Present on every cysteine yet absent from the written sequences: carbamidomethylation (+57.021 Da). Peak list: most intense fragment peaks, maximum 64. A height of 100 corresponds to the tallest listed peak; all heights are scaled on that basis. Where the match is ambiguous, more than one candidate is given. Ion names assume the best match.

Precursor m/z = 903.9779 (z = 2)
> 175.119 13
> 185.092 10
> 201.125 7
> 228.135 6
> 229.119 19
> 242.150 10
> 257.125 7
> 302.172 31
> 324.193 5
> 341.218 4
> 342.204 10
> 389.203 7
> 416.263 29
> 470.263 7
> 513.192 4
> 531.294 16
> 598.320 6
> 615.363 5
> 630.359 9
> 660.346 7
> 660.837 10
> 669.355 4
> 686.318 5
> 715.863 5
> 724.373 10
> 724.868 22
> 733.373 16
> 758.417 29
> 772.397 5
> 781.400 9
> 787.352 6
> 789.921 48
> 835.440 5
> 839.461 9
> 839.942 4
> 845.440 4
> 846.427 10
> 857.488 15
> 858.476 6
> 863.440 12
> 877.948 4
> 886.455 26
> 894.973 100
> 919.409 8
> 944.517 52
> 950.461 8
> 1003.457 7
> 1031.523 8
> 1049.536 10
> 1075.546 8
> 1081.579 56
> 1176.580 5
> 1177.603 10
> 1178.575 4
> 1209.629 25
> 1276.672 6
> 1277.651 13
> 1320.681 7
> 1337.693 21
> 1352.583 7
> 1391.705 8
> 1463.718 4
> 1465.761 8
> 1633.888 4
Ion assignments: 175.12 y1 +R | 416.26 y3 +QL | 531.29 y4 +D | 630.36 y5 +V | 758.42 y6 +Q | 857.49 y7 +V | 944.52 y8 +S | 1081.58 y9 +H | 1209.63 y10 +Q | 1337.69 y11 +Q | 669.36 y11^2 | 1465.76 y12 +Q | 733.37 y12^2 | 789.92 y13^2 +L | 839.46 y14^2 +V | 229.12 b2 +EV | 342.20 b3 +L | 470.26 b4 +Q | 598.32 b5 +Q | 863.44 b7 +QH | 950.46 b8 +S | 1049.54 b9 +V | 1177.60 b10 +Q | 1276.67 b11 +V | 1391.71 b12 +D | 1320.68 y11-NH3 | 660.35 y11-H2O^2 | 660.84 y11-NH3^2 | 724.37 y12-H2O^2 | 724.87 y12-NH3^2 | 781.40 y13-NH3^2 | 324.19 b3-H2O | 845.44 b7-H2O | 1031.52 b9-H2O | 201.13 a2 | 835.44 a7 | 894.97 precursor-H2O^2 | 228.14 int. VQ | 242.15 int. LQ | 257.13 int. QQ | 341.22 int. VLQ
Candidate: EVLQQQHSVQVDQLR 0.99
Mods: none
Error: +1.6 ppm
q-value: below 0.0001
From protein: NF-kappa-B essential modulator (Ikbkg, O88522)
Taxon: Mus musculus
Precursor neutral mass: 1805.941 Da

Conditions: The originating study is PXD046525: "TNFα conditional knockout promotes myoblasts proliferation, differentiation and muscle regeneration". This one is from Mus musculus. The sample: material: primary myoblasts; genotype: floxed control (Tnf flox); time: 2 days differentiation; extract: cytoplasmic protein fraction. enzyme=trypsin. Instrument used: Orbitrap Exploris 480. Fragmentation used: HCD.